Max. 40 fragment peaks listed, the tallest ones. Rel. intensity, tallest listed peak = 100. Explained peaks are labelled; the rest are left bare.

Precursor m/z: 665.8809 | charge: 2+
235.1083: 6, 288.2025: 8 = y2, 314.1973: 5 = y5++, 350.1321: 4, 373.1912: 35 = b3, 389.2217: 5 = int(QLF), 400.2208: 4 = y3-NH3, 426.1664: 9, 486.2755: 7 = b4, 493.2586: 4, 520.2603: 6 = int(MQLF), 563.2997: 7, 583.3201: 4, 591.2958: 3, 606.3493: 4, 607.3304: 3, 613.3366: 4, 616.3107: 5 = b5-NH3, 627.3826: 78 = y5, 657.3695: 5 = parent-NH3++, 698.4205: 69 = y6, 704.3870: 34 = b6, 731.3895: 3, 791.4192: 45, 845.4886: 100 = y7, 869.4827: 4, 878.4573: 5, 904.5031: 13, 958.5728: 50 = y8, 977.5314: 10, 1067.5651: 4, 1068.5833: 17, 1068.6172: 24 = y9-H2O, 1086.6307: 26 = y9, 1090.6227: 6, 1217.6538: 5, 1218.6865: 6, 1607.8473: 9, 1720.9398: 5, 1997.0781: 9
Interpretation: LMQLFAPIEIR
Estimated probability: 99%
Chemical formula: C62H103N15O15S
Calculated mass: 1329.7479 Da
Precursor error: -0.5 ppm
Explained intensity: 71%
Backbone bonds with an ion: 6 of 10
Neutral mass: 1329.747 Da
Order taken from the database: L1-M2, P7-E9, I10-R11

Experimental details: The biological source of the sample is Adineta vaga. Conditions of this sample: material: whole animal soluble protein extract. Proteins were cut into peptides with trypsin. The instrument in this experiment was timsTOF Pro.